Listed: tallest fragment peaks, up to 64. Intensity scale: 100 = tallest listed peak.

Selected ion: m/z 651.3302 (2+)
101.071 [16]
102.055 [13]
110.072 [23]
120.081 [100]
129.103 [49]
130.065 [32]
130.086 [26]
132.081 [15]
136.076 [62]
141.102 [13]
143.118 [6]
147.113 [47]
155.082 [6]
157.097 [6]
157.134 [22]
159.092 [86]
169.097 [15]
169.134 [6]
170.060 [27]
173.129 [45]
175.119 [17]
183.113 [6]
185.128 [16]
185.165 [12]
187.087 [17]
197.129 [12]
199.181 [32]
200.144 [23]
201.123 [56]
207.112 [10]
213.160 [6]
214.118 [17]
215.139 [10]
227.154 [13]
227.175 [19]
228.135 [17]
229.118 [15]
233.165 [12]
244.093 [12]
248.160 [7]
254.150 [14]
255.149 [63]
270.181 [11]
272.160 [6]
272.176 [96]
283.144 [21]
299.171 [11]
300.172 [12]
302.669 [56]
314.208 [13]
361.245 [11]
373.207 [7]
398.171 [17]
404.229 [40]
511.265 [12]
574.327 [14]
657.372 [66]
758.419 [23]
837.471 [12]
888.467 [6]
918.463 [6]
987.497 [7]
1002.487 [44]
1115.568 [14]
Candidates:
1. WLDETPGVWAK (0.99)
Modified residues: none; Chemical formula: C62H88N14O17; Error: +0.5 ppm; Bond coverage: 6 of 10; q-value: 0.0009; Neutral mass: 1300.646 Da
Labelled peaks:
102.06	E immonium
129.10	y1-H2O
130.09	y1-NH3
147.11	y1
159.09	W immonium
201.12	y2-NH3
254.15	internal-PGV
272.18	a2
300.17	b2
404.23	y3
511.27	internal-PGVWA
657.37	y6
758.42	y7
1002.49	y9
1115.57	y10

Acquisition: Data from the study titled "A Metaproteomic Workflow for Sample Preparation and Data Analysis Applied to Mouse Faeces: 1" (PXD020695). Conditions of this sample: organism: mouse gut metagenome; material: faeces. enzyme=trypsin. Tandem mass spectra were obtained on Q Exactive HF by means of HCD fragmentation.